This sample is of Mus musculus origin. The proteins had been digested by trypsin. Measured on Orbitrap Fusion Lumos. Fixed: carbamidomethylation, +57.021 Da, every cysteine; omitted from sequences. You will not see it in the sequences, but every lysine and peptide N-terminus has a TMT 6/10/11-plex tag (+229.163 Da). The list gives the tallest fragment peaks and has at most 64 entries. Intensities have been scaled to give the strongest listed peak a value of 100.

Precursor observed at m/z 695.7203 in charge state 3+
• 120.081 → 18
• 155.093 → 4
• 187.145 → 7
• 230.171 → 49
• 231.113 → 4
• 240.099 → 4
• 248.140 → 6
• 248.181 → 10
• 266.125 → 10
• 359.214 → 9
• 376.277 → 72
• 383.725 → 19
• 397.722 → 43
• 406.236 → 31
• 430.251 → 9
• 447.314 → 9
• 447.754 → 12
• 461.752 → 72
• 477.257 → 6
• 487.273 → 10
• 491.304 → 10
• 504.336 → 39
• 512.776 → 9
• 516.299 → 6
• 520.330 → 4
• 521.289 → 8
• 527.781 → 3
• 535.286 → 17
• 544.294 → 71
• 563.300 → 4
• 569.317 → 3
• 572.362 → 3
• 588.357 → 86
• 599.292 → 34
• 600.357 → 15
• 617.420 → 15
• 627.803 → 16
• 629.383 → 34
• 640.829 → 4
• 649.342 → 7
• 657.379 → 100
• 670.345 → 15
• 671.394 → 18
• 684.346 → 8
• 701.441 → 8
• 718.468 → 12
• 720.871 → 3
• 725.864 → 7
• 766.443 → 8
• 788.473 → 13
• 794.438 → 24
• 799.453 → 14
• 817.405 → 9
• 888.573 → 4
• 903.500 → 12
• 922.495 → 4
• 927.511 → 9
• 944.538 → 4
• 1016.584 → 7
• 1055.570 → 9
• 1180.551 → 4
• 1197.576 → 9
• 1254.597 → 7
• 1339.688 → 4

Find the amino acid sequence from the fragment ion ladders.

Converting the precursor at m/z 695.7203 (3+) to neutral mass gives 2084.139 Da.

The y-ion series, read from the C-terminus, with a start of 19.018 (water plus a proton):
y1 376.277: +357.259 = K(+229.16)
y2 491.304: +115.027 = D
y3 588.357: +97.053 = P
y4 701.441: +113.084 = L/I
y5 788.473: +87.032 = S
y6 903.500: +115.027 = D
y7 1016.584: +113.084 = L/I
Spacing between the final y ion and MH+: 1068.56 = a gap (residues unknown)

b fragments, read from the N-terminus, starting with one proton (1.007):
b1 359.214: +358.207 = E with the terminal +229.16
b2 430.251: +71.037 = A
b3 544.294: +114.043 = N
b4 657.379: +113.085 = L/I
b5 794.438: +137.059 = H
b6 922.495: +128.057 = Q

Across the two ladders, b 922.495 to the complement of y 1016.584: 147.07 = F

Matched to EANIHQFIDSLPDK, 2084.131 Da calc. Caveat: nothing in these steps tells L from I.

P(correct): 99%
Labelled peaks: 376.277 y1; 491.304 y2; 588.357 y3; 701.441 y4; 788.473 y5; 903.500 y6; 1016.584 y7; 359.214 b1; 430.251 b2; 544.294 b3; 657.379 b4; 794.438 b5; 397.722 b5++; 922.495 b6; 461.752 b6++; 535.286 b7++; 649.342 b9++; 640.829 b9-NH3++; 684.346 b10-NH3++; 516.299 a3; 629.383 a4; 766.443 a5; 266.125 internal-HQ; 120.081 F immonium; 230.171 intact tag